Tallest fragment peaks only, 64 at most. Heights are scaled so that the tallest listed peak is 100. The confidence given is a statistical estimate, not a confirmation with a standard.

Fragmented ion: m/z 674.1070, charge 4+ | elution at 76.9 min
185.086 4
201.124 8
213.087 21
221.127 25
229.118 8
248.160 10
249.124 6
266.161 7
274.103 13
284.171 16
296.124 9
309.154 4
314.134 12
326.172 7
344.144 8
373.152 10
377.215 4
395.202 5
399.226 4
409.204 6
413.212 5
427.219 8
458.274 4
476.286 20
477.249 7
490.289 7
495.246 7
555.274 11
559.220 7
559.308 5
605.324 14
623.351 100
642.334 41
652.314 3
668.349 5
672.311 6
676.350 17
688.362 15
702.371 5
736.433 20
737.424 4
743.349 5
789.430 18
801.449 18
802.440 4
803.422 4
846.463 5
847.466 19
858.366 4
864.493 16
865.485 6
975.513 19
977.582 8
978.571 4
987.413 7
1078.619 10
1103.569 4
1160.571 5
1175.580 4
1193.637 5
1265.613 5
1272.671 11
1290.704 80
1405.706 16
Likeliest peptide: TFKVPDLTSADLDPDTIQIPLEHK
Reliability: 0.99
Matched intensity: 67%
Bonds covered: 16 of 23
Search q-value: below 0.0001
Protein's organism: Sordaria macrospora
Observed mass: 2692.399 Da
Stretches of unproven order: T1-F2, P5-D6, T8-D11, P20-L21, H23-K24
Matched peaks:
| m/z | ion |
|---|---|
| 623.351 | y5 |
| 1290.704 | y11 |
| 221.127 | a2 |
| 213.087 | internal-PD |
| 736.433 | y6 |
| 476.286 | b4 |
| 847.466 | y7-NH3 |
| 801.449 | b7 |
| 284.171 | y2 |
| 864.493 | y7 |
| 1405.706 | y12 |
| 688.362 | b6 |
| 274.103 | internal-SAD |
| 314.134 | internal-PDT |
| 555.274 | internal-PDTIQ |
| 1272.671 | y11-H2O |
| 1078.619 | y9 |
| 296.124 | internal-PDT-H2O |
| 344.144 | internal-DLD |
| 977.582 | y8 |
| 201.124 | internal-DL-CO |
| 229.118 | internal-DL |
| 427.219 | internal-PDLT |
| 266.161 | y2-H2O |
| 326.172 | internal-PDL |
| 249.124 | b2 |
| 395.202 | y3-H2O |
| 1193.637 | y10 |
| 413.212 | y3 |
| 1175.580 | b11 |
| 377.215 | b3 |
| 458.274 | b4-H2O |

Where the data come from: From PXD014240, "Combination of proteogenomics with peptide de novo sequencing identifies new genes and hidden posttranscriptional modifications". Organism of origin: Sordaria macrospora. The peptides come from proteins digested with trypsin.